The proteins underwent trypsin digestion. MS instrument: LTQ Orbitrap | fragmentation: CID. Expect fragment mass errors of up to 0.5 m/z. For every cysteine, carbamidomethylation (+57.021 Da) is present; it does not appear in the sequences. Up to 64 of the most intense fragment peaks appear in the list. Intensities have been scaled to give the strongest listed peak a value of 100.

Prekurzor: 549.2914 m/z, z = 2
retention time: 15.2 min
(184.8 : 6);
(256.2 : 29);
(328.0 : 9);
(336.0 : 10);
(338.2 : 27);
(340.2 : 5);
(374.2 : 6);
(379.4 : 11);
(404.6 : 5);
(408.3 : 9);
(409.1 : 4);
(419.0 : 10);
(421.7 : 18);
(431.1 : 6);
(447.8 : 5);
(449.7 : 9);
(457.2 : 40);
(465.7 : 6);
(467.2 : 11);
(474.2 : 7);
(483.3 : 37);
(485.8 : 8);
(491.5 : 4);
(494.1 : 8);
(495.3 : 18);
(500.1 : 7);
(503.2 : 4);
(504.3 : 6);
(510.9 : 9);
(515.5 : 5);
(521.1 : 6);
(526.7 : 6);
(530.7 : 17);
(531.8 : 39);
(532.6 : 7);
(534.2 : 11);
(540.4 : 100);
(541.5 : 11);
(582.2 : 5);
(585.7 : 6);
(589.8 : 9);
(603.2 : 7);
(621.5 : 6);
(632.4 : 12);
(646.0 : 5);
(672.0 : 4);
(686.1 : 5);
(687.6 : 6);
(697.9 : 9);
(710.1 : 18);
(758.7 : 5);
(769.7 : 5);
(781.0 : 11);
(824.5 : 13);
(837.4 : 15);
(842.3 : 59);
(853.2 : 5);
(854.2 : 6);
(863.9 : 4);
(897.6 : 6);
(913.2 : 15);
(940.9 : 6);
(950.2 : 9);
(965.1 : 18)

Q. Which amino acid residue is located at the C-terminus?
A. Asparagine, written N.

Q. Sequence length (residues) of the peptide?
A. Length: 10 residues.

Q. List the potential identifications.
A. SPAPIHSFKN
Match confidence: 99%

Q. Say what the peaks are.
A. 256.2 -> b3 | 408.3 -> y3 | 421.7 -> y7^2+ | 457.2 -> y8^2+ | 483.3 -> b9^2+ | 495.3 -> y4 | 540.4 -> parent-18^2+ | 603.2 -> b6 | 632.4 -> y5 | 837.4 -> b8 | 842.3 -> y7 | 913.2 -> y8

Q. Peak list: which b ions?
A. b3, b6, b8 and b9.

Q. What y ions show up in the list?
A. y3, y4, y5, y7 and y8.

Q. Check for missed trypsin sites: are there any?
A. Missed sites: 1, after K9.

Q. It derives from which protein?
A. UPF0210 protein C8U37_111108 (C8U37_111108, A0A2T5IJL5), residues 443 to 452.